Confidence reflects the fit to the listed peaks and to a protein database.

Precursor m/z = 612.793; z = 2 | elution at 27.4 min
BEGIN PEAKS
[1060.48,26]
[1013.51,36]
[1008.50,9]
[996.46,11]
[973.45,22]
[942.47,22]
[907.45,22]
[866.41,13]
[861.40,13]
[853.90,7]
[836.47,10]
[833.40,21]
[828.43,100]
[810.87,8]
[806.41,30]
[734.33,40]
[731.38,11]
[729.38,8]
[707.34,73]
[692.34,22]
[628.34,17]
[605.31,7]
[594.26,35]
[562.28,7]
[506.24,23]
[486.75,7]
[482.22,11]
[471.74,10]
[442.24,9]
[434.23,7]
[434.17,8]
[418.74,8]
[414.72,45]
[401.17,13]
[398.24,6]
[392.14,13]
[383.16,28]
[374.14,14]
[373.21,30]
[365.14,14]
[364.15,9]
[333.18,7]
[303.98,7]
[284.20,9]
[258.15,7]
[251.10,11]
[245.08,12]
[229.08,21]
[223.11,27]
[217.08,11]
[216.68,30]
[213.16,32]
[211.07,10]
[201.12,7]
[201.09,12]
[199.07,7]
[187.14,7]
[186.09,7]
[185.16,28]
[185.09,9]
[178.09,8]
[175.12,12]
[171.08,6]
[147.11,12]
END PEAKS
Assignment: ESTTVIC(cam)TGEK
Assignment confidence: high, 99%
Modifications: carbamidomethylation on C7
Molecular formula: C49H85N13O21S
Cleavages seen: 8 of 10
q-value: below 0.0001
From protein: PHD finger protein 3 (PHF3, A0AAA9T2E9)
Precursor neutral mass: 1223.571 Da
What each peak is: y(1) +K at 147.11, y(3) +GE at 333.18, y(4) +T at 434.23, y(5) +C(cam) at 594.26, y(6) +I at 707.34, y(7) +V at 806.41, y(8) +T at 907.45, y(9) +T at 1008.50, b(2) +ES at 217.08, y(2)-H2O at 258.15, b(2)-H2O at 199.07, b(4)-H2O at 401.17
Probable co-eluting peptide: VLANPGNSQVAR/2 at m/z 613.34, with y(1) at 175.12, b(2) at 213.16, b(3) at 284.20, b(4) at 398.24, y(7) at 731.38, y(8) at 828.43, y(9) at 942.47, y(10) at 1013.51

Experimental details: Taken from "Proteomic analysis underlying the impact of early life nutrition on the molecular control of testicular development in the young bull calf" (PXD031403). Source species: Bos taurus. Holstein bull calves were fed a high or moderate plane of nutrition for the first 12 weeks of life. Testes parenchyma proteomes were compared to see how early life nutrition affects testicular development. The peptides come from proteins digested with trypsin. For these measurements the instrument was Q Exactive and fragmentation was done by HCD.